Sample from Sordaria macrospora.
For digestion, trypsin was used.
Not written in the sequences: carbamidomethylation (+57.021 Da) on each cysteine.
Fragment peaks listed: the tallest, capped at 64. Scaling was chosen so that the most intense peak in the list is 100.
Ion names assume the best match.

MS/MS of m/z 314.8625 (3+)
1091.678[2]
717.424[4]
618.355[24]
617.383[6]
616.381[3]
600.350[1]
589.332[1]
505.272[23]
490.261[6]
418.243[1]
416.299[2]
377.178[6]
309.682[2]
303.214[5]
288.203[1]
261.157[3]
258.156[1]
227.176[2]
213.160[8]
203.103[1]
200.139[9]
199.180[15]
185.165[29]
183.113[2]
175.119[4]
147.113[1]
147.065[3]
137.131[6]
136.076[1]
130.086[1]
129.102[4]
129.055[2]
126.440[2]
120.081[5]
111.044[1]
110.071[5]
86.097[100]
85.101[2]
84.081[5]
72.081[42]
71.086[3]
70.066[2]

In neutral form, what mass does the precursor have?
941.566 Da; that is (m/z − 1.00728) times 3.

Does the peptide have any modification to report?
No, none.

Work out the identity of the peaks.
m/z 72.081: imm(V)
m/z 84.081: imm(K-NH3)
m/z 86.097: imm(L/I)
m/z 129.102: y1-H2O
m/z 130.086: y1-NH3
m/z 147.113: y1
m/z 200.139: y3-NH3++
m/z 303.214: y2
m/z 416.299: y3
m/z 616.381: y5

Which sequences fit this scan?
VNIAELRK
Match confidence: probable
Likely interfering peptide: IIVLSDRK (3+), giving b2 227.176, y3 418.243, y4 505.272, y5 618.355, y6 717.424